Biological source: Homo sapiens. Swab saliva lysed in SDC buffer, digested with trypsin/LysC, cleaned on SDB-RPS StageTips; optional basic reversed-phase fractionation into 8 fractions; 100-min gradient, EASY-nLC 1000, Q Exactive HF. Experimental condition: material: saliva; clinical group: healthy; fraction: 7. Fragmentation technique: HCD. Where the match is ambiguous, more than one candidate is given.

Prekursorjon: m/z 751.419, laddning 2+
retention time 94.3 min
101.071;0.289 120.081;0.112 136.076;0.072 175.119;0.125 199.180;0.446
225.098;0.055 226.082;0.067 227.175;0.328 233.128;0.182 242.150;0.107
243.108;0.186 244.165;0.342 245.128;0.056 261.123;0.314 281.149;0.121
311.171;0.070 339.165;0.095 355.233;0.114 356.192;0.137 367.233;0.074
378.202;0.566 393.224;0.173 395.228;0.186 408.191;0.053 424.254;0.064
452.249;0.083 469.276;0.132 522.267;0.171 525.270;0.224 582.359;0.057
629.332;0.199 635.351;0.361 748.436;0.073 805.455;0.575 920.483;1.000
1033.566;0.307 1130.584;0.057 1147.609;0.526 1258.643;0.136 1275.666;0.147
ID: LLQNIN[Deamidated]GIIEAFR
Probability correct: 99%
Other possibilities: none
Mods: deamidation on N6 | Formula: C68H112N18O20 | Calculated monoisotopic mass: 1500.8300 Da | Explained intensity: 70% | Protein's organism: Homo sapiens | Neutral mass: 1500.823 Da | Residues the ladder does not order: A11-F12
Peak annotations:
175.12  y1
393.22  y3
522.27  y4
635.35  y5
748.44  y6
805.46  y7
920.48  y8
1033.57  y9
1147.61  y10
1275.67  y11
227.18  b2
355.23  b3
469.28  b4
582.36  b5
1130.58  y10-NH3
1258.64  y11-NH3
629.33  y11-H2O^2+
452.25  b4-NH3
199.18  a2
242.15  int. LQ
243.11  int. QN
356.19  int. LQN
101.07  imm(Q)
120.08  imm(F)